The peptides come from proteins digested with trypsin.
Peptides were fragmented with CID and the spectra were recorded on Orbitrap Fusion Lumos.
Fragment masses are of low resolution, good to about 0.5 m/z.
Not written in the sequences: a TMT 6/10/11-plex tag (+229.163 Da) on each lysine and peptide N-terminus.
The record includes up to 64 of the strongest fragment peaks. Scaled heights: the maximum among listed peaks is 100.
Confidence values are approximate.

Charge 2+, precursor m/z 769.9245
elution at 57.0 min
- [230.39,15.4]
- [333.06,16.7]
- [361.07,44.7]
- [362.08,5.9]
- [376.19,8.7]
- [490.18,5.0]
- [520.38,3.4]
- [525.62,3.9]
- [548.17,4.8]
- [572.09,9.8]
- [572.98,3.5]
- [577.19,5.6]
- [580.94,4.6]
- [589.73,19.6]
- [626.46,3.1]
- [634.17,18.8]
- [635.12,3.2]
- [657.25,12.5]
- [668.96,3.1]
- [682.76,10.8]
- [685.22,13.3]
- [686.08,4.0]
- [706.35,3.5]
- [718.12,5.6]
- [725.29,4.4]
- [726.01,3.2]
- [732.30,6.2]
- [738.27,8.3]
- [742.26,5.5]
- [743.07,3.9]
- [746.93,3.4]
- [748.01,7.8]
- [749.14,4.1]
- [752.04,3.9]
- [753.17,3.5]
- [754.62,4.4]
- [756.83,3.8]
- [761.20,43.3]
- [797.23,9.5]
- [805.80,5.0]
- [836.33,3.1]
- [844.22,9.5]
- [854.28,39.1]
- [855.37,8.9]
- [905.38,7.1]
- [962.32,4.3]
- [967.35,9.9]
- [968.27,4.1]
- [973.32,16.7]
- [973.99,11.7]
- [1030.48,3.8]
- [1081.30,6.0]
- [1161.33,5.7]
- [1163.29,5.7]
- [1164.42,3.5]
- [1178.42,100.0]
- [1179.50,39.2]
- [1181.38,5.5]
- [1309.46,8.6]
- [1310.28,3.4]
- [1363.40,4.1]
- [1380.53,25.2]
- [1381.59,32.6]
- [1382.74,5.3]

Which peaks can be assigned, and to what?
m/z 333.06: a1
m/z 361.07: b1
m/z 362.08: b1 M+1
m/z 376.19: y1
m/z 490.18: y2
m/z 572.09: b3
m/z 572.98: b3 M+1
m/z 577.19: y3
m/z 589.73: y9²⁺
m/z 634.17: y4
m/z 635.12: y4 M+1
m/z 657.25: a4
m/z 685.22: b4
m/z 686.08: b4 M+1
m/z 725.29: b5-NH3
m/z 742.26: b5
m/z 761.20: p-H2O²⁺
m/z 797.23: y5
m/z 836.33: y6-H2O
m/z 854.28: y6
m/z 855.37: y6 M+1
m/z 905.38: b6
m/z 962.32: b7
m/z 967.35: y7
m/z 968.27: y7 M+1
m/z 1163.29: b9
m/z 1164.42: b9 M+1
m/z 1178.42: y9
m/z 1179.50: y9 M+1

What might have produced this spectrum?
MPNIGYGSNK 0.99

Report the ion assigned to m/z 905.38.
Ion: b6. m/z: 905.38. Corresponds to the first 6 residues (MPNIGY), charge 1+.